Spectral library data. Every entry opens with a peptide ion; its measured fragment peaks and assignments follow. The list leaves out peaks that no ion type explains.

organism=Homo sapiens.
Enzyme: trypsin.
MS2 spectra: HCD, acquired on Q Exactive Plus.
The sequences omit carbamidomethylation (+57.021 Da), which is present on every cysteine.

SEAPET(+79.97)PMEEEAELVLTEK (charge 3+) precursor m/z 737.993
102.055	67	immonium E
104.053	15	immonium M
129.102	56	y(1)-H2O+
130.086	17	y(1)-NH3+
147.113	33	y(1)+
189.087	53	a(2)+
217.081	100	b(2)+
258.145	20	y(2)-H2O+
276.155	19	y(2)+
288.118	28	b(3)+
358.142	12	int(PME)
377.202	48	y(3)+
408.116	15	int(PET(+79.97))
490.286	51	y(4)+
589.354	39	y(5)+
597.250	17	b(6)-H3PO4+
702.440	28	y(6)+
831.483	22	y(7)+
902.516	20	y(8)+
Confidence in the match: confident